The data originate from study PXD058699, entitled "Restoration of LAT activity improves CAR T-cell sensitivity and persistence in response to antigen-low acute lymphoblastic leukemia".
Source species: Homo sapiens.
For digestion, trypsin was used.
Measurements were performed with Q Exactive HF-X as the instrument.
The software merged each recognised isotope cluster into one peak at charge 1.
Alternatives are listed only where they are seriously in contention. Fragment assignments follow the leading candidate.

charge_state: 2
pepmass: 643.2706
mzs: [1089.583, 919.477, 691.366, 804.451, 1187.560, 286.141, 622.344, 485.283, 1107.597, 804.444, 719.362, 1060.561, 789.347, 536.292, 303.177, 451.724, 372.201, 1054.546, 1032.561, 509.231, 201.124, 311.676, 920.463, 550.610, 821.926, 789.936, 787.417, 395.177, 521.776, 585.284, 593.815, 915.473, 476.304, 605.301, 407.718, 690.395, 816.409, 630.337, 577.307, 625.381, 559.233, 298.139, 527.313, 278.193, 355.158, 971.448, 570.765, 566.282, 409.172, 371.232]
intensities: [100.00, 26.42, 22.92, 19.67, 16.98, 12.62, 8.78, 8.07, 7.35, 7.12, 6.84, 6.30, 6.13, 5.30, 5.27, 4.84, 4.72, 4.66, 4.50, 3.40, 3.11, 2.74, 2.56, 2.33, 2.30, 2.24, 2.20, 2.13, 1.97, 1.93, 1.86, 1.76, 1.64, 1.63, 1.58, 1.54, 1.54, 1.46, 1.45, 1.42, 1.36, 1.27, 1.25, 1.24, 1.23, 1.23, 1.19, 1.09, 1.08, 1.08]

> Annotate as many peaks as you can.
286.141 (b3), 303.177 (y2), 311.676 (y5-H3PO4^2+), 372.201 (y3-H3PO4), 395.177 (y6-H3PO4^2+), 451.724 (y7-H3PO4^2+), 485.283 (y4-H3PO4), 509.231 (y8-H3PO4^2+), 605.301 (b6-H3PO4), 622.344 (y5-H3PO4), 789.347 (y6-H3PO4)

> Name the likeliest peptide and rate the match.
GLDIS(+79.97)HIS(+79.97)QR (0.99)